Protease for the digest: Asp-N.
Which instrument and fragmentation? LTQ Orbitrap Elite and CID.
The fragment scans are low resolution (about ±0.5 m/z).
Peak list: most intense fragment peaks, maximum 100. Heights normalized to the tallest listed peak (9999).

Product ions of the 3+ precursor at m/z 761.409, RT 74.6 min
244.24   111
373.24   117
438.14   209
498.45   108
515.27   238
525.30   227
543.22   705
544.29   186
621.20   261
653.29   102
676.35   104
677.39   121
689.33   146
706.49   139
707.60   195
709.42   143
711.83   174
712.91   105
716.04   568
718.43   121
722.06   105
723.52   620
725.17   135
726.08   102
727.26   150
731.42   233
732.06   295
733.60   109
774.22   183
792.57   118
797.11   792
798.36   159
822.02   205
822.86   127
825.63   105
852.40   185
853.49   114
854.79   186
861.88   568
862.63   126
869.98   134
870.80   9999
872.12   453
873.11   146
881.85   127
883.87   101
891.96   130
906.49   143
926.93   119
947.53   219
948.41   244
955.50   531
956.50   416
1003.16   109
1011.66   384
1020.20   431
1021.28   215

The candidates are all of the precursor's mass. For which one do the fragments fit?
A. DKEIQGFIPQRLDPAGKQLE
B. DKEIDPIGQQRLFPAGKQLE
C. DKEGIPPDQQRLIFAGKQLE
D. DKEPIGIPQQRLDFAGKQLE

C
Compare the matched b and y ions: 11 for A, 11 for B, 16 for C and 11 for D.

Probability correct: 99%
Assignments: 716.04 = y12++, 822.02 = y14++ +PD, 870.80 = y15++ +P, 955.50 = y17++ +GI, 1020.20 = y18++ +E, 543.22 = b5, 947.53 = b17++, 525.30 = b5-H2O, 515.27 = a5, 544.29 = b5 isotope